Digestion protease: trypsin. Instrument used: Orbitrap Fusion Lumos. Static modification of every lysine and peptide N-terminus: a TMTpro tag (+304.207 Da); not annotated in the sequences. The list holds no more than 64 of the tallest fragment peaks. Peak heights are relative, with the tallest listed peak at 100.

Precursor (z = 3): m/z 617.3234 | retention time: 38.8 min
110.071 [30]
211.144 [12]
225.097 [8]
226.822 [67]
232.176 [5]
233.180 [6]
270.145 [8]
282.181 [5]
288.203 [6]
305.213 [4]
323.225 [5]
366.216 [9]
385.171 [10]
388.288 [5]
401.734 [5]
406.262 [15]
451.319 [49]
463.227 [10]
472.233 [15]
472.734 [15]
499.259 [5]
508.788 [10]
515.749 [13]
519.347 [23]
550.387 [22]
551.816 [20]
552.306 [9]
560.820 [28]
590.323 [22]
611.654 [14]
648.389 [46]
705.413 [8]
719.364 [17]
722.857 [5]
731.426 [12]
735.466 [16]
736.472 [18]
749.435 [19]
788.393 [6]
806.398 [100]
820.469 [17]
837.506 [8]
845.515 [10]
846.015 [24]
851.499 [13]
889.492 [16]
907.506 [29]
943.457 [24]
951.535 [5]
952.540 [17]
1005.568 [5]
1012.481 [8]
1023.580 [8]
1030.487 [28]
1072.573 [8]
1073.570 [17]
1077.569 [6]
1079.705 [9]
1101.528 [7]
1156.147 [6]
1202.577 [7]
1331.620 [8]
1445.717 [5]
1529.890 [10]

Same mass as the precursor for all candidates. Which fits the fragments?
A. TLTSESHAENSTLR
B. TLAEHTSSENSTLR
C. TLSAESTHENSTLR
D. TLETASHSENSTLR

D fits best.

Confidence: confident, 99%
Assignments: y7 at 806.398, b3 at 648.389, H immonium at 110.071, b6 at 907.506, y9 at 1030.487, y8 at 943.457, b2 at 519.347, y5 at 590.323, b4 at 749.435, y6 at 719.364, b5 at 820.469, b6-H2O at 889.492, y8(2+)+i at 472.734, b1 at 406.262, y8(2+) at 472.233, parent-NH3(3+) at 611.654, y9(2+) at 515.749, b4-H2O at 731.426, y8-H2O(2+) at 463.227, int SH at 225.097, y12 at 1331.620, y9-H2O at 1012.481, y11 at 1202.577, y10 at 1101.528, y7-H2O at 788.393, y2 at 288.203, y13(2+) at 722.857, cleaved tag at 305.213